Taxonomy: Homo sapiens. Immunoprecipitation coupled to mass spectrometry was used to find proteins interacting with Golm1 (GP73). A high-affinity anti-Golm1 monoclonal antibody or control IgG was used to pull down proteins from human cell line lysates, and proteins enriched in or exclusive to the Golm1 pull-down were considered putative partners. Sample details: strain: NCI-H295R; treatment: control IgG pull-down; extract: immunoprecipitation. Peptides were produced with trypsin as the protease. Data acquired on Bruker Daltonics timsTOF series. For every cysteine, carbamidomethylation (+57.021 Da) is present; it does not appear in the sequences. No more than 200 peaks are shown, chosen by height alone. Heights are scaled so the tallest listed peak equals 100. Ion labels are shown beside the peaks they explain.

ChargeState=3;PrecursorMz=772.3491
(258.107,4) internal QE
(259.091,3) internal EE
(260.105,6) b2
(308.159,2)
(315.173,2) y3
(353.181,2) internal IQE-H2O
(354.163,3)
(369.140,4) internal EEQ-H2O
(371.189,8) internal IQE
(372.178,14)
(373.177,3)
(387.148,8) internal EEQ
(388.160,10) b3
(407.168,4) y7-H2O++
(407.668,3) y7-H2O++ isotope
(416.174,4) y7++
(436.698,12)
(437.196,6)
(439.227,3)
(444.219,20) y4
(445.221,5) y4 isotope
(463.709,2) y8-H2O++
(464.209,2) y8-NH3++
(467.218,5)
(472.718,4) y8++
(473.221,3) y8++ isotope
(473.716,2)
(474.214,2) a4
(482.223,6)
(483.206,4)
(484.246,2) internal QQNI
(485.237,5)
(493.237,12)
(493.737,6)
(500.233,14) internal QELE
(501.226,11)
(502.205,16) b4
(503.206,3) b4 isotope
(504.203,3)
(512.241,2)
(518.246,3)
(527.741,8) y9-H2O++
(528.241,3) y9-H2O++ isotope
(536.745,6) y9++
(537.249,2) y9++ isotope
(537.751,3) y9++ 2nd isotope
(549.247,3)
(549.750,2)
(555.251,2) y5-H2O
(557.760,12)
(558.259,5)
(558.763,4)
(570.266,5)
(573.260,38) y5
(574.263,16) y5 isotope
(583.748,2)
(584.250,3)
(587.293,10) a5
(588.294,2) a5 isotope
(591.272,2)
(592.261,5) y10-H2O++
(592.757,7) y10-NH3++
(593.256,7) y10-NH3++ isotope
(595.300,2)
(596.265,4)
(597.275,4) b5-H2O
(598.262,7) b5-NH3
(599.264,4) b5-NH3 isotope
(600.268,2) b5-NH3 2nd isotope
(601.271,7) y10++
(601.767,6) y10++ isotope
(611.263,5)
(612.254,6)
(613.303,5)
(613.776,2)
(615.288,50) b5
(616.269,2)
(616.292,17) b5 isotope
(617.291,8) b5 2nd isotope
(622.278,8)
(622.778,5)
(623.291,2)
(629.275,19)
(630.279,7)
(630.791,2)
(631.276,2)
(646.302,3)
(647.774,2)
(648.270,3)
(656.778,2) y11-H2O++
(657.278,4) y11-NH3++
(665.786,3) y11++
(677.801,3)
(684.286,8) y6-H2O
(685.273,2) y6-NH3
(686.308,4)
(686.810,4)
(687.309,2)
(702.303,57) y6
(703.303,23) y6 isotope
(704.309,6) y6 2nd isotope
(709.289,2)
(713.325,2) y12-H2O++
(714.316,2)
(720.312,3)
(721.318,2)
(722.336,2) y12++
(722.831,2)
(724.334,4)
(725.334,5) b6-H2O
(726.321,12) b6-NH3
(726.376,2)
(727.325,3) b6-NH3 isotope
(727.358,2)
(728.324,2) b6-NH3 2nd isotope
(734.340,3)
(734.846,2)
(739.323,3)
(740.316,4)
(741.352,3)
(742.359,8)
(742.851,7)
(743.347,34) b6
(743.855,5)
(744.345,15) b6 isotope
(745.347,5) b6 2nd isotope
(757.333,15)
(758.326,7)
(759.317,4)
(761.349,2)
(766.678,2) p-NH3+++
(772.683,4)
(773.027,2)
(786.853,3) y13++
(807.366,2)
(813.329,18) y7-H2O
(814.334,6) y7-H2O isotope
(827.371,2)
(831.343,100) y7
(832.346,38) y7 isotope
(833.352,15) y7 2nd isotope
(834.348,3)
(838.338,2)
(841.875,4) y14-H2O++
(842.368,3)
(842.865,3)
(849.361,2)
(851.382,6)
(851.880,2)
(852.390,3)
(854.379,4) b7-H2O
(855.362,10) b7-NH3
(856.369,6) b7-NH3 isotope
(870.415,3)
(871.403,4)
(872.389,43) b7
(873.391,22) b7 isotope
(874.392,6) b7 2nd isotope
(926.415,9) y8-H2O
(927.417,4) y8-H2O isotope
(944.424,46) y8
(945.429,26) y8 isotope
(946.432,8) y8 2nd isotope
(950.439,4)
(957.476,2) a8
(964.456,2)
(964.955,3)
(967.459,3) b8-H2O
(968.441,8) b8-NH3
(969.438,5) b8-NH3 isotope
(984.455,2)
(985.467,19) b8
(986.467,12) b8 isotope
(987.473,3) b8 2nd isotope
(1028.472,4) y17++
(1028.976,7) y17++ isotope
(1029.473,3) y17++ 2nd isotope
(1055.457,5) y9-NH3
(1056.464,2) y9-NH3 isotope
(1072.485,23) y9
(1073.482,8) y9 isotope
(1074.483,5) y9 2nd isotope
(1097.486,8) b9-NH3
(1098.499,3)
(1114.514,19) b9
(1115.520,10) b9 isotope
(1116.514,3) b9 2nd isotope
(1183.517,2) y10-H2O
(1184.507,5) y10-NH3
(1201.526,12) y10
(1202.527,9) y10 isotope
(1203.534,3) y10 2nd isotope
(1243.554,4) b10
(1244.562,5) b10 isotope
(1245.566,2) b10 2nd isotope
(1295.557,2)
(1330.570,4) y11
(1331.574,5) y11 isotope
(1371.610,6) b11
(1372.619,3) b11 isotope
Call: MQQNIQELEEQLEEEES[Dehydrated]AR
Certainty: 55%
Runners-up: MQQNIQELEEQLEEEE[Dehydrated]SAR (prob. 30%)
Localization is not certain.
Source protein: Myosin-9 (MYH9, P35579)
Residues: 941-959
Neutral mass: 2314.025 Da